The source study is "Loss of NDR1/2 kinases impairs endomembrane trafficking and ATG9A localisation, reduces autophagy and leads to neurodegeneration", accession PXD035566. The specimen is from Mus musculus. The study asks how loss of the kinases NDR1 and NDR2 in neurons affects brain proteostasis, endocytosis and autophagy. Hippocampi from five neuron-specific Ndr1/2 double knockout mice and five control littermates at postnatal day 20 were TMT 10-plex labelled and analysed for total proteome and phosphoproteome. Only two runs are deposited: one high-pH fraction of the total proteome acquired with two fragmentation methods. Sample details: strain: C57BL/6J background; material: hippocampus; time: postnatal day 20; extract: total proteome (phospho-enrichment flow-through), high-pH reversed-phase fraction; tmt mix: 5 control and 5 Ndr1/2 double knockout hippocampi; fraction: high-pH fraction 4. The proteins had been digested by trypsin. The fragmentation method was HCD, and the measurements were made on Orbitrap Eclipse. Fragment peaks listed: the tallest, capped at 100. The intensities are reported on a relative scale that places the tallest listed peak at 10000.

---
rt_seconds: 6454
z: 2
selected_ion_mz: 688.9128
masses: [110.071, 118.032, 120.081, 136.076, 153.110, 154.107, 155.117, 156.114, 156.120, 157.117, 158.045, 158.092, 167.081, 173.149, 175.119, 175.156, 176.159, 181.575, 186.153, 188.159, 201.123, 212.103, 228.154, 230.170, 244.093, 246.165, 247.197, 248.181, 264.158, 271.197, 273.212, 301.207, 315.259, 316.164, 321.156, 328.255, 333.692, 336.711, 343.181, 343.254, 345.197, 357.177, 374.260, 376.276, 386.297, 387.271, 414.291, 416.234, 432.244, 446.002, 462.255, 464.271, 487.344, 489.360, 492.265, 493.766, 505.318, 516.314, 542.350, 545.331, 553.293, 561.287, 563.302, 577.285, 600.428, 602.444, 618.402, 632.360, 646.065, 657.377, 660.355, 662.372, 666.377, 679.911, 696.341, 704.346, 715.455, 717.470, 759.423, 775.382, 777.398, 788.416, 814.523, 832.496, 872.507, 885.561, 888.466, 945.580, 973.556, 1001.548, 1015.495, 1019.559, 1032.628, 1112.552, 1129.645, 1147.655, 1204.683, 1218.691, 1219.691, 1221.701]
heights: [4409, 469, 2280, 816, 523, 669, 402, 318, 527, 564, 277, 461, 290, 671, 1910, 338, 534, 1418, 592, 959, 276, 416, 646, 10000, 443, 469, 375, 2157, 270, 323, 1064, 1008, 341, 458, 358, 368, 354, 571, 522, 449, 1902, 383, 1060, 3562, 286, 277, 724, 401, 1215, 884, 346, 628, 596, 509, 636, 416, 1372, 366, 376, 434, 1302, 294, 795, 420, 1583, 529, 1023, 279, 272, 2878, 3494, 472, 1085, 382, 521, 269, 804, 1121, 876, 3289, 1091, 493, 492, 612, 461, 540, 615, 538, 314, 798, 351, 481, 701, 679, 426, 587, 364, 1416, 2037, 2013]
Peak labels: y_1 +K[TMT6plex] (376.276), y_2 +L (489.360), y_3 +L (602.444), b_4 (775.382), b_5 +L (888.466), b_6 +L (1001.548), y_5-H2O (814.523), a_6 (973.556), parent-H2O++ (679.911), intact tag (230.170)
Candidate: [TMT6plex]-EWTELLK[TMT6plex] (70%); alternatively something unlisted (30%)
Precursor neutral mass: 1375.811 Da